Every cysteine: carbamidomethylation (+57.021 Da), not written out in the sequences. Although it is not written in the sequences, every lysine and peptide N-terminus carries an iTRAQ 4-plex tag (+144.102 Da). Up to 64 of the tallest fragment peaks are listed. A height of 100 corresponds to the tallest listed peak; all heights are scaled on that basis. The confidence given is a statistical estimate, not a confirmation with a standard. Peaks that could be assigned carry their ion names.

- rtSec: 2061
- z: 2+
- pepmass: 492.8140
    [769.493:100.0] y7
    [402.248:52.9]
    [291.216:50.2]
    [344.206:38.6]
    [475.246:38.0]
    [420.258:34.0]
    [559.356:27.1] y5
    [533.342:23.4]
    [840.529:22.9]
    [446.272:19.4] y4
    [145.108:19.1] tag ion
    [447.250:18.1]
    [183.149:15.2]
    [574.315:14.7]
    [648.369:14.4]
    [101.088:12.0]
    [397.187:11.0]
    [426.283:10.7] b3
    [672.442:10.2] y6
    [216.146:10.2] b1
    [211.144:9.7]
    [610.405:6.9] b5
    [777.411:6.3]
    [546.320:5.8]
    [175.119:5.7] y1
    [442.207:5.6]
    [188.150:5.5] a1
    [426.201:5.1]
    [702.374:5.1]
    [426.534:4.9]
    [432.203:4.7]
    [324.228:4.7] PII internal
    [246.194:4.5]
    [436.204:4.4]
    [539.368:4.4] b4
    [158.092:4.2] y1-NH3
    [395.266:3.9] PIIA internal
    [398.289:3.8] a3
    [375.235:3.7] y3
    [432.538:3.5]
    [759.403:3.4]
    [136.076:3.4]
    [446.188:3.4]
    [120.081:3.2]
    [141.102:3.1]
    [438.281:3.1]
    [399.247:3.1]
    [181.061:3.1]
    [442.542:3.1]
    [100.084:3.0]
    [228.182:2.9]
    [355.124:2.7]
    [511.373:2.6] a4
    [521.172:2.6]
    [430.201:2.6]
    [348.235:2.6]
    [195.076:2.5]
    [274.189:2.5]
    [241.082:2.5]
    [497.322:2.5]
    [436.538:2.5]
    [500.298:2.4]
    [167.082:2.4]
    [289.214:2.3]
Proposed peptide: APIIAVTR
Confidence in the match: 90%
Competing matches: -
Modified residues: only the fixed ones | Chemical formula: C42[13C]3H81N12[15N]O11 | Mass error: -11.7 ppm | Cleavages seen: 6 of 7 | Source protein: Pyruvate kinase PKM (PKM, P14618) | Position in protein: 448-455 | Residues the ladder does not order: V6-T7

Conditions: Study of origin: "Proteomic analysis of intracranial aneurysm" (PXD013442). The sample was prepared from Homo sapiens. Experimental condition: material: brain vessel tissue; groups in itraq mix: control and three intracranial aneurysm subgroups (pooled). Digestion: trypsin. Spectra were recorded on LTQ Orbitrap using HCD fragmentation.